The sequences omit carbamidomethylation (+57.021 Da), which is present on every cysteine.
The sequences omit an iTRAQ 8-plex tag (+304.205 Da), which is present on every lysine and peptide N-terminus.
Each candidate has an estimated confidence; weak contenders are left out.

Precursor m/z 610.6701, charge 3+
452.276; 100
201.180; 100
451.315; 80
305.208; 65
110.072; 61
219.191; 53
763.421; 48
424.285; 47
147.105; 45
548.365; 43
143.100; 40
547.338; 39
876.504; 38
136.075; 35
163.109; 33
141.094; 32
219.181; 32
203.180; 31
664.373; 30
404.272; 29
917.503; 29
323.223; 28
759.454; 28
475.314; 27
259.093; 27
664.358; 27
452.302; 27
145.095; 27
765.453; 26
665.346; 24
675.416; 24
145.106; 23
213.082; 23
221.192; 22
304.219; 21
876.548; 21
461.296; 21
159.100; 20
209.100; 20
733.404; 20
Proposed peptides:
#1 VNQAEAEFWK - 60%
#2 something else - 40%
Peak labels: 451.315 -> y1, 917.503 -> b6

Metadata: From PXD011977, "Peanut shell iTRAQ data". The sample under study is from Arachis hypogaea. Experimental condition: run type: fraction series; material: shell; extract: high-pH reversed-phase peptide fraction; itraq channels: mixed treatment conditions. The digesting enzyme was trypsin. The instrument in this experiment was TripleTOF 5600.